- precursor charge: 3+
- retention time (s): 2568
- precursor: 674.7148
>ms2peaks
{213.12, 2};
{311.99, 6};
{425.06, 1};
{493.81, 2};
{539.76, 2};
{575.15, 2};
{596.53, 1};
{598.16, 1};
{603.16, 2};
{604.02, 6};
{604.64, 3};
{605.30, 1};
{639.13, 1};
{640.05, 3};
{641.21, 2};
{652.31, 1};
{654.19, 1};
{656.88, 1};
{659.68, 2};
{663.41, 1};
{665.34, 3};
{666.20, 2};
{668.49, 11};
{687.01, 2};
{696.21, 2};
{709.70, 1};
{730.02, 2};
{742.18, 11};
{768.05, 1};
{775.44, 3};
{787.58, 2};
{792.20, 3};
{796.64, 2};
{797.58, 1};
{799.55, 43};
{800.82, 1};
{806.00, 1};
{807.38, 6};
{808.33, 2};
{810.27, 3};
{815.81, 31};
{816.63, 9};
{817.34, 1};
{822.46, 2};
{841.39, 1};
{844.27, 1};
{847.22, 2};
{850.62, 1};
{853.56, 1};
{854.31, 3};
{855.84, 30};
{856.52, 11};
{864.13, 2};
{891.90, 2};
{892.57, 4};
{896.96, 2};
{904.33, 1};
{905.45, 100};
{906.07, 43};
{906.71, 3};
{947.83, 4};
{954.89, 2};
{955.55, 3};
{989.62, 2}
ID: IVVLDFGSQYNQLITRR (99%)
PTMs: none | Elemental formula: C91H148N26O26 | Calculated mass: 2021.1058 Da | Matched intensity: 50% | Cleavages seen: 7 of 16 | Source protein: GMP synthase [glutamine-hydrolyzing] (guaA, A0A2T5IMV0) | Residues: 11-27 | Organism: Trichococcus patagoniensis | Order taken from the database: S8-R17
Annotated peaks:
213.12  b2
640.05  y10 2+
668.49  y11 2+
742.18  y12 2+
799.55  y13 2+
855.84  y14 2+
905.45  y15 2+
954.89  y16 2+

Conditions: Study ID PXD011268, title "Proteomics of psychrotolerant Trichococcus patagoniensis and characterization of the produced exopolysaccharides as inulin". The sample was sourced from Trichococcus patagoniensis. Sample conditions: strain: DSM 18806T; material: cells; treatment: growth at 30 °C; extract: French press lysate, in-gel tryptic digest; fraction: gel slice b. The digest was prepared with trypsin. These are CID spectra acquired on LTQ Orbitrap. The fragment scans are low resolution (about ±0.5 m/z).